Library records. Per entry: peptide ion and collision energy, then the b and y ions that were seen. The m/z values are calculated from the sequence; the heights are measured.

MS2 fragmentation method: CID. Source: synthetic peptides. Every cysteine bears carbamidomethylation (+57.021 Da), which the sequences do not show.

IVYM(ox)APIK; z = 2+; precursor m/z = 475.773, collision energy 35
213.1598, 2300 (b2)
214.6470, 200 (y4^2)
357.2496, 300 (y3)
369.6964, 1500 (y6^2)
376.2231, 200 (b3)
419.2306, 200 (y7^2)
428.2867, 400 (y4)
523.2585, 200 (b4)
575.3221, 400 (y5)
594.2956, 300 (b5)
738.3855, 9999 (y6)
804.4324, 300 (b7)
837.4539, 500 (y7)

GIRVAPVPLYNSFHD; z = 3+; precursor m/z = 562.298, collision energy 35
213.6448, 100 (b4^2)
249.1634, 300 (b5^2)
253.1057, 200 (y4^2)
271.1037, 200 (y2)
297.6897, 600 (b6^2)
327.2139, 200 (b3)
347.2239, 1100 (b7^2)
391.6588, 600 (y6^2)
395.7503, 1800 (b8^2)
418.1721, 400 (y3)
426.2823, 100 (b4)
448.2009, 400 (y7^2)
452.2924, 2300 (b9^2)
496.7273, 9999 (y8^2)
497.3195, 6098 (b5)
505.2041, 1500 (y4)
533.8240, 7099 (b10^2)
546.2615, 500 (y9^2)
590.8455, 800 (b11^2)
594.3722, 100 (b6)
594.7878, 200 (y10^2)
619.2471, 1300 (y5)
634.3615, 800 (b12^2)
679.8406, 100 (y12^2)
693.4406, 6498 (b7)
707.8957, 700 (b13^2)
757.8912, 500 (y13^2)
776.4252, 1000 (b14^2)
782.3104, 1700 (y6)
790.4934, 200 (b8)
814.4332, 200 (y14^2)
895.3945, 500 (y7)
903.5775, 400 (b9)
992.4472, 1200 (y8)

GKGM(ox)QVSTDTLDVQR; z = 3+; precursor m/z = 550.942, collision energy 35
175.1190, 317 (y1)
186.1237, 317 (b2)
303.1775, 1111 (y2)
309.1574, 635 (b6^2)
315.6821, 317 (y5^2)
352.6734, 476 (b7^2)
366.2060, 476 (y6^2)
390.1806, 159 (b4)
402.2459, 1904 (y3)
403.1973, 793 (b8^2)
423.7194, 317 (y7^2)
460.7108, 2380 (b9^2)
474.2433, 952 (y8^2)
511.2346, 2856 (b10^2)
517.2729, 9999 (y4)
518.2391, 3650 (b5)
567.7766, 3491 (b11^2)
617.3076, 2063 (b6)
625.2901, 2380 (b12^2)
630.3569, 3015 (y5)
631.3228, 952 (y11^2)
674.8243, 1428 (b13^2)
704.3396, 1111 (b7)
704.8405, 317 (y12^2)
731.4046, 1745 (y6)
733.3512, 1587 (y13^2)
738.8536, 1587 (b14^2)
805.3873, 476 (b8)
846.4316, 952 (y7)
920.4142, 476 (b9)
947.4792, 317 (y8)
1021.4619, 317 (b10)
1034.5112, 317 (y9)

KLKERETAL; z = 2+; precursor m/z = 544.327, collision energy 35
203.1390, 200 (y2)
242.1863, 1200 (b2)
295.1689, 200 (y5^2)
304.1867, 400 (y3)
370.2813, 1800 (b3)
392.7374, 400 (b6^2)
423.7376, 1000 (y7^2)
433.2293, 300 (y4)
443.2613, 2700 (b7^2)
478.7798, 9999 (b8^2)
480.2797, 5898 (y8^2)
499.3239, 300 (b4)
589.3304, 1800 (y5)
655.4250, 400 (b5)
718.3730, 5297 (y6)
784.4676, 1200 (b6)
846.4680, 6498 (y7)
885.5153, 400 (b7)
956.5524, 300 (b8)
959.5520, 4799 (y8)

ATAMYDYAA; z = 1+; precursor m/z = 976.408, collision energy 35
538.2330, 600 (b5)
602.2457, 400 (y5)
653.2599, 1500 (b6)
733.2861, 400 (y6)
804.3232, 800 (y7)
816.3232, 6201 (b7)
887.3604, 9999 (b8)
905.3710, 100 (y8)

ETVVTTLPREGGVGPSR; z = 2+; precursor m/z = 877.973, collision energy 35
330.1660, 233 (b3)
359.2037, 465 (y3)
416.2252, 698 (y4)
429.2344, 465 (b4)
457.7438, 233 (y9^2)
499.2875, 233 (b9^2)
506.2701, 698 (y10^2)
515.2936, 465 (y5)
530.2820, 698 (b5)
562.8122, 465 (y11^2)
572.3151, 465 (y6)
613.3360, 698 (y12^2)
629.3365, 3022 (y7)
631.3297, 465 (b6)
663.8599, 465 (y13^2)
698.8752, 698 (b14^2)
713.3940, 1628 (y14^2)
744.4138, 465 (b7)
747.4016, 930 (b15^2)
758.3792, 1163 (y8)
762.9283, 698 (y15^2)
813.4521, 9999 (y16^2)
841.4666, 2093 (b8)
914.4802, 465 (y9)
997.5677, 698 (b9)
1011.5330, 930 (y10)
1126.6102, 2093 (b10)
1183.6317, 465 (b11)
1225.6648, 465 (y12)
1240.6532, 465 (b12)
1326.7124, 233 (y13)
1339.7216, 698 (b13)
1580.8279, 1395 (b16)

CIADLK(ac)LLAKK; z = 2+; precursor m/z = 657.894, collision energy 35
274.1220, 1700 (b2)
275.2078, 600 (y2)
345.1591, 1000 (b3)
346.2449, 1400 (y3)
428.7335, 500 (b7^2)
459.3289, 1200 (y4)
460.1860, 1700 (b4)
485.2755, 100 (b8^2)
485.8184, 300 (y8^2)
521.3370, 1899 (y9^2)
572.4130, 1700 (y5)
573.2701, 700 (b5)
577.8790, 500 (y10^2)
742.5186, 2500 (y6)
743.3756, 1100 (b6)
855.6026, 3401 (y7)
856.4597, 1600 (b7)
969.5438, 1100 (b8)
970.6295, 3401 (y8)
1040.5809, 1200 (b9)
1041.6666, 9999 (y9)
1168.6759, 800 (b10)

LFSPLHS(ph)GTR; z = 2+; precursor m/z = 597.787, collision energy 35
175.1190, 500 (y1)
261.1598, 1800 (b2)
276.1666, 300 (y2)
319.1263, 200 (y5^2)
333.1881, 1200 (y3)
348.1918, 1600 (b3)
375.6684, 3401 (y6^2)
424.1947, 4399 (y7^2)
431.6966, 300 (b7^2)
445.2445, 300 (b4)
460.2073, 100 (b8^2)
467.7108, 9999 (y8^2)
500.1865, 6699 (y4)
510.7311, 600 (b9^2)
541.2449, 3300 (y9^2)
558.3286, 1899 (b5)
637.2454, 1200 (y5)
695.3875, 800 (b6)
750.3294, 1100 (y6)
847.3822, 4099 (y7)
862.3859, 400 (b7)
919.4073, 700 (b8)
934.4142, 1700 (y8)
1020.4550, 200 (b9)

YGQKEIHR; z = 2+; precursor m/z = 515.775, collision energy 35
175.1190, 4899 (y1)
221.0921, 900 (b2)
239.1264, 900 (b4^2)
303.6477, 2099 (b5^2)
312.1779, 3701 (y2)
341.7034, 900 (y5^2)
349.1506, 2500 (b3)
360.1898, 200 (b6^2)
405.7327, 900 (y6^2)
425.2619, 6801 (y3)
428.7192, 600 (b7^2)
434.2434, 7001 (y7^2)
477.2456, 1200 (b4)
554.3045, 9999 (y4)
606.2882, 1999 (b5)
682.3995, 7997 (y5)
719.3723, 1500 (b6)
810.4581, 400 (y6)
856.4312, 5200 (b7)
867.4796, 400 (y7)

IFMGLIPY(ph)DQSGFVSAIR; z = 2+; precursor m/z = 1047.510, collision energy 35
446.2722, 200 (y4)
449.2217, 300 (b4)
545.3406, 200 (y5)
562.3058, 1300 (b5)
675.3898, 1999 (b6)
710.3188, 1000 (y12^2)
749.4304, 200 (y7)
766.8609, 400 (y13^2)
836.4625, 200 (y8)
917.4339, 300 (y16^2)
964.5211, 200 (y9)
990.9681, 100 (y17^2)
1015.4722, 200 (b8)
1079.5480, 100 (y10)
1322.5776, 100 (y11)
1402.6112, 200 (b12)
1419.6304, 9999 (y12)
1532.7145, 1000 (y13)
1648.7480, 200 (b14)

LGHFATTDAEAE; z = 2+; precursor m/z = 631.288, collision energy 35
219.0975, 1600 (y2)
308.1717, 200 (b3)
314.1661, 100 (b6^2)
348.1401, 300 (y3)
419.1772, 400 (y4)
422.2034, 100 (b8^2)
455.2401, 300 (b4)
457.7220, 400 (b9^2)
522.2433, 2700 (b10^2)
526.2772, 1200 (b5)
534.2042, 400 (y5)
557.7618, 9999 (b11^2)
574.7463, 200 (y11^2)
728.3726, 800 (b7)
736.2996, 600 (y7)
807.3367, 400 (y8)
843.3995, 1600 (b8)
914.4366, 1800 (b9)
954.4051, 200 (y9)
1043.4792, 6298 (b10)
1114.5164, 2400 (b11)